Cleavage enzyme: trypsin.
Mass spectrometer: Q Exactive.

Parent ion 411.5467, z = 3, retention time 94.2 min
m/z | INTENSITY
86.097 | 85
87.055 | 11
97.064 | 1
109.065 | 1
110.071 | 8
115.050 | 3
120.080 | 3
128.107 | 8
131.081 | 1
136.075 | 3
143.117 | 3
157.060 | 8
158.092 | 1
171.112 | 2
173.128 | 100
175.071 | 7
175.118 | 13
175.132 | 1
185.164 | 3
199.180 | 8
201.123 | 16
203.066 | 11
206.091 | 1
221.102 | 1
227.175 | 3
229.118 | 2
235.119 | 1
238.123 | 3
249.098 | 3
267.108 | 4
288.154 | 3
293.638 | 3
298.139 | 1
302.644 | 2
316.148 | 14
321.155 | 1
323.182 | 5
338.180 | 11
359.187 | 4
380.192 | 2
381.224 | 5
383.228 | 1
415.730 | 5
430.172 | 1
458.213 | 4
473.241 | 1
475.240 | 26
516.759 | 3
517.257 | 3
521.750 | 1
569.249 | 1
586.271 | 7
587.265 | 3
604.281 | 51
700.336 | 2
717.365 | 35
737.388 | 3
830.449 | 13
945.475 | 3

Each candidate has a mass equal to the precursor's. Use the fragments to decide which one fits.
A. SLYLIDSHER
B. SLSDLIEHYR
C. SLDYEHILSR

Candidate B.

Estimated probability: 99%
Peaks accounted for: 175.118 y1, 338.180 y2, 475.240 y3, 238.123 y3(2+), 604.281 y4, 302.644 y4(2+), 717.365 y5, 359.187 y5(2+), 830.449 y6, 415.730 y6(2+), 945.475 y7, 473.241 y7(2+), 516.759 y8(2+), 201.123 b2, 288.154 b3, 158.092 y1-NH3, 321.155 y2-NH3, 458.213 y3-NH3, 586.271 y4-H2O, 293.638 y4-H2O(2+), 700.336 y5-NH3, 173.128 a2, 175.071 internal-SD-CO, 199.180 internal-LI-CO, 203.066 internal-SD, 227.175 internal-LI, 229.118 internal-DL, 249.098 internal-EH-H2O, 267.108 internal-EH, 298.139 internal-LSD-H2O, 316.148 internal-LSD, 380.192 internal-IEH, 430.172 internal-EHY, 86.097 immonium L/I, 110.071 immonium H, 136.075 immonium Y, 517.257 y8(2+) 13C